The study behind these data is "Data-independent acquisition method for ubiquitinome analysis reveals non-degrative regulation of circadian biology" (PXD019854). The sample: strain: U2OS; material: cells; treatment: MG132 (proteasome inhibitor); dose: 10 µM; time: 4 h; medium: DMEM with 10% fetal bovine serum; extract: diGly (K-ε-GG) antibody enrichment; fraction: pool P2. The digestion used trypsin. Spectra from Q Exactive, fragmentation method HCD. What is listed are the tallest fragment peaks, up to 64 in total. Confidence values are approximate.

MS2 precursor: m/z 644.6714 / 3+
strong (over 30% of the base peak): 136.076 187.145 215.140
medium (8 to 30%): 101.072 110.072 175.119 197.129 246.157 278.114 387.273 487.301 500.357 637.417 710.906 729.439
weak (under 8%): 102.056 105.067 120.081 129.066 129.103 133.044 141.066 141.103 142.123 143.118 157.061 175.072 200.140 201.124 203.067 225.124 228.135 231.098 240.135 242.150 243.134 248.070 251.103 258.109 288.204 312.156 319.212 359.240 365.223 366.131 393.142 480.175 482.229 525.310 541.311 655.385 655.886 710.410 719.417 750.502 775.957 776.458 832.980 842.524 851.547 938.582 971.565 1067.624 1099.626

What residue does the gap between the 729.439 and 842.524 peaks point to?
Measured gap 113.085 versus residue mass 113.084: a match to leucine or isoleucine (L/I).

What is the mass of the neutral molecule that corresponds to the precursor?
M = (m/z − 1.00728) × 3 = 1930.992 Da.

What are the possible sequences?
ELSC[Carbamidomethyl]TELQELK[GG]QLAR (0.90)

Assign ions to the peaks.
101.072 -> Imm-Q, 102.056 -> a1, 133.044 -> Imm-C(cam), 175.119 -> y1, 215.140 -> a2, 225.124 -> b2-18, 243.134 -> b2, 246.157 -> y2, 312.156 -> b3-18, 359.240 -> y3, 365.223 -> y5^2, 487.301 -> y4, 541.311 -> y8-18^2, 729.439 -> y5, 842.524 -> y6, 971.565 -> y7, 1099.626 -> y8

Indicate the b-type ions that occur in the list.
b2.

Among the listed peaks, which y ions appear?
y1, y2, y3, y4, y5, y6, y7 and y8.

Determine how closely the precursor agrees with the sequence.
Against the calculated m/z of 644.6667, the error is +7.3 ppm.

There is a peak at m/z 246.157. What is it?
The annotation at m/z 246.157 is y2, which stands for the last 2 residues (AR), charge 1+.